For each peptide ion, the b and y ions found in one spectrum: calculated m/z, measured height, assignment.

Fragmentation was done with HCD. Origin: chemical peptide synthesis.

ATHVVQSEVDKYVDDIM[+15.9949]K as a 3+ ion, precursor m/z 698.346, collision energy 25
* 310.15 [38%] [b3+]
* 409.22 [25%] [b4+]
* 508.29 [12%] [b5+]
* 514.26 [12%] [y8++]
* 522.26 [12%] [y4+]
* 679.34 [12%] [b12++]
* 786.39 [12%] [b14++]
* 793.37 [12%] [y13++]
* 842.91 [100%] [y14++]
* 843.90 [38%] [b15++]
* 892.44 [75%] [y15++]
* 899.42 [25%] [y7+]
* 960.97 [25%] [y16++]
* 1066.52 [12%] [b10+]

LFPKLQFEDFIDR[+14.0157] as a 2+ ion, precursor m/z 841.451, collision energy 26
* 189.13 [3%] [y1+]
* 261.16 [3%] [b2+]
* 564.31 [2%] [y4+]
* 599.39 [3%] [b5+]
* 662.85 [2%] [y10++]
* 711.37 [100%] [y11++]
* 727.45 [2%] [b6+]
* 784.91 [6%] [y12++]
* 808.38 [3%] [y6+]
* 955.45 [6%] [y7+]
* 1083.51 [7%] [y8+]
* 1196.59 [7%] [y9+]
* 1421.74 [6%] [y11+]

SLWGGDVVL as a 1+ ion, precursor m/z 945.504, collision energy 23
* 231.17 [2%] [y2+]
* 387.20 [6%] [b3+]
* 444.22 [6%] [b4+]
* 501.25 [6%] [b5+]
* 502.29 [2%] [y5+]
* 559.31 [10%] [y6+]
* 616.27 [36%] [b6+]
* 715.34 [100%] [b7+]
* 745.39 [33%] [y7+]
* 814.41 [98%] [b8+]

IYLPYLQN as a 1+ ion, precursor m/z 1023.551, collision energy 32
* 261.12 [100%] [y2+]
* 277.15 [38%] [b2+]
* 374.20 [97%] [y3+]
* 390.24 [11%] [b3+]
* 487.29 [24%] [b4+]
* 537.27 [17%] [y4+]
* 634.32 [78%] [y5+]
* 650.35 [20%] [b5+]
* 747.40 [13%] [y6+]

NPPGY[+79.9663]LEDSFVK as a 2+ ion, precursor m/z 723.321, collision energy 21
* 147.11 [3%] [y1+]
* 212.10 [16%] [b2+]
* 309.16 [3%] [b3+]
* 480.28 [4%] [y4+]
* 617.77 [100%] [y10++]
* 666.30 [81%] [y11++]
* 724.35 [3%] [y6+]
* 837.44 [2%] [y7+]
* 966.36 [3%] [b8+]
* 1137.49 [6%] [y9+]
* 1234.54 [39%] [y10+]

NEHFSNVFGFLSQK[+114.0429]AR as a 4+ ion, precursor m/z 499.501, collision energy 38
* 175.12 [13%] [y1+]
* 246.16 [16%] [y2+]
* 264.61 [1%] [b4++]
* 308.68 [1%] [y4++]
* 381.15 [20%] [b3+]
* 408.74 [5%] [y6++]
* 414.69 [1%] [b7++]
* 482.27 [2%] [y7++]
* 488.29 [26%] [y3+]
* 510.78 [2%] [y8++]
* 528.22 [11%] [b4+]
* 615.25 [8%] [b5+]
* 616.35 [27%] [y4+]
* 703.38 [100%] [y5+]
* 729.30 [27%] [b6+]
* 816.47 [33%] [y6+]
* 828.36 [15%] [b7+]
* 963.54 [4%] [y7+]
* 1020.56 [8%] [y8+]
* 1032.45 [3%] [b9+]
* 1167.63 [1%] [y9+]

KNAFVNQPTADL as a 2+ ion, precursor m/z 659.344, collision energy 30
* 132.10 [23%] [y1+]
* 247.13 [52%] [y2+]
* 314.18 [14%] [b3+]
* 318.17 [6%] [y3+]
* 337.68 [5%] [b6++]
* 401.71 [13%] [b7++]
* 461.25 [19%] [b4+]
* 500.76 [8%] [b9++]
* 516.27 [100%] [y5+]
* 536.28 [6%] [b10++]
* 560.32 [44%] [b5+]
* 644.33 [6%] [y6+]
* 674.36 [20%] [b6+]
* 802.42 [74%] [b7+]
* 1000.52 [23%] [b9+]
* 1071.56 [30%] [b10+]
* 1186.59 [21%] [b11+]

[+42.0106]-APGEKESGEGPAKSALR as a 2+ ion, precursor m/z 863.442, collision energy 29
* 175.12 [4%] [y1+]
* 359.24 [1%] [y3+]
* 446.27 [5%] [y4+]
* 574.37 [1%] [y5+]
* 654.31 [4%] [b6+]
* 665.36 [10%] [y13++]
* 729.88 [3%] [y14++]
* 741.34 [1%] [b7+]
* 742.46 [3%] [y7+]
* 758.39 [3%] [y15++]
* 799.48 [11%] [y8+]
* 806.92 [100%] [y16++]
* 928.52 [2%] [y9+]
* 985.54 [6%] [y10+]
* 1072.57 [11%] [y11+]
* 1201.62 [10%] [y12+]
* 1329.71 [3%] [y13+]
* 1515.78 [1%] [y15+]

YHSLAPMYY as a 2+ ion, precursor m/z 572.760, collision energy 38
* 182.08 [100%] [y1+]
* 301.13 [61%] [b2+]
* 335.17 [3%] [b6++]
* 345.14 [25%] [y2+]
* 388.16 [32%] [b3+]
* 501.25 [9%] [b4+]
* 572.28 [54%] [b5+]
* 669.34 [8%] [b6+]
* 800.38 [4%] [b7+]